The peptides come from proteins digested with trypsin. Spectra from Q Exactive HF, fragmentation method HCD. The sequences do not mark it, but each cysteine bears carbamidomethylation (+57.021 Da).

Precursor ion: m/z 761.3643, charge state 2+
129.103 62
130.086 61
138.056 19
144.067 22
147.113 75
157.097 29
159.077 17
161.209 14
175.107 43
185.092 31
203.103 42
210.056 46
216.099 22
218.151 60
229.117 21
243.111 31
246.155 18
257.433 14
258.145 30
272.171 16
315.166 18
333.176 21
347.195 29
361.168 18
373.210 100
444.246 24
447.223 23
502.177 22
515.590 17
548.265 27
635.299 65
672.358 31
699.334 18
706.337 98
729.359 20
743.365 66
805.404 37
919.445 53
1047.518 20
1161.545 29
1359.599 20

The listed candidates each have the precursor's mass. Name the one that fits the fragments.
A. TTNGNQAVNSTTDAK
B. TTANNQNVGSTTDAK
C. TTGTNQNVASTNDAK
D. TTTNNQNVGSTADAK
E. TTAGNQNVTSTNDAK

C, namely TTGTNQNVASTNDAK.

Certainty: almost certain
Explained peaks: 129.103: y1-H2O, 130.086: y1-NH3, 147.113: y1, 159.077: internal TG, 175.107: a2, 185.092: b2-H2O, 203.103: b2, 216.099: internal TN, 218.151: y2, 243.111: internal NQ, 258.145: internal VAS, 315.166: y3-H2O, 333.176: y3, 361.168: b4, 447.223: y4, 548.265: y5, 635.299: y6, 706.337: y7, 805.404: y8, 919.445: y9, 1047.518: y10, 1161.545: y11